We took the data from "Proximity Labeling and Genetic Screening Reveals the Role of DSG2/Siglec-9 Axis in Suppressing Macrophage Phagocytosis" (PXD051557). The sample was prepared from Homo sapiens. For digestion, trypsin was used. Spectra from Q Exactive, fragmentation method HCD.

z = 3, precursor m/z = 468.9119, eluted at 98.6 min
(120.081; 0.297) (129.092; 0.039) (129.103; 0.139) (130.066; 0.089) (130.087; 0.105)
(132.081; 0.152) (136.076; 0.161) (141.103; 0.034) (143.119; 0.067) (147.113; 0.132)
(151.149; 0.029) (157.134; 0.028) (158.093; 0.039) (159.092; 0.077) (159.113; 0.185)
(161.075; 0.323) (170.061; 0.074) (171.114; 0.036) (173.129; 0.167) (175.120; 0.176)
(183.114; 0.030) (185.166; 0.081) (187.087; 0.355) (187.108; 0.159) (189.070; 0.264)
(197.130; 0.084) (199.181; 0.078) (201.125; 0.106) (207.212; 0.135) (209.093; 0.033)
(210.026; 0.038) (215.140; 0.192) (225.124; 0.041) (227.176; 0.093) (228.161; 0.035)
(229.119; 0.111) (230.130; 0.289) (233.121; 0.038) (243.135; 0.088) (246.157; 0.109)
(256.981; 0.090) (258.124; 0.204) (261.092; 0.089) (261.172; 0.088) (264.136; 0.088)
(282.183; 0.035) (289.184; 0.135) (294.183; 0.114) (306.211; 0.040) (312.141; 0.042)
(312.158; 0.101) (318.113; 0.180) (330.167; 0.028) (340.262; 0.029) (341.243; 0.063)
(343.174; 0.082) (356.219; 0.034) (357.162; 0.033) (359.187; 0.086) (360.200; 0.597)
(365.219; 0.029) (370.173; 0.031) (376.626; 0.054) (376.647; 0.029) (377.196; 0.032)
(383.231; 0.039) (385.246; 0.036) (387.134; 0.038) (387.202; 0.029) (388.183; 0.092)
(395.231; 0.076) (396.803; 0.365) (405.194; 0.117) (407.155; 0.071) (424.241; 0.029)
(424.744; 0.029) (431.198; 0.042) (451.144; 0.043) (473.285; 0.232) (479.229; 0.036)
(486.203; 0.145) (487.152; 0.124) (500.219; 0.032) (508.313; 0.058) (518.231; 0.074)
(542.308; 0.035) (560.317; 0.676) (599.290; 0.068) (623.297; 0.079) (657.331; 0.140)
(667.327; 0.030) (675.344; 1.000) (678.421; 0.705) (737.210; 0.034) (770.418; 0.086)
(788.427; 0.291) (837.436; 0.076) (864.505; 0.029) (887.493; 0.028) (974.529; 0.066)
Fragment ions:
y6	675.344
y5	560.317
y3	360.200
a2	161.075
y7	788.427
b2	189.070
y4	473.285
b3	318.113
y1	175.120
y6-H2O	657.331
y2	246.157
int(ELS-H2O)	312.158
y7-H2O	770.418
y3-NH3	343.174
b5	518.231
b6-H2O	599.290
y9	974.529
b4	431.198
y1-NH3	158.093
y5-H2O	542.308
b5-H2O	500.219
int(ELS)	330.167
y8	887.493
Ranking:
- GMELSVLDSLNAR - almost certain, 99%
Elemental formula: C58H101N17O21S
Monoisotopic mass: 1403.7079 Da
Precursor error: +4.3 ppm
Intensity explained: 39%
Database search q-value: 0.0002
From protein: AP-3 complex subunit delta-1 (AP3D1, O14617)
Species: Homo sapiens
Observed mass: 1403.714 Da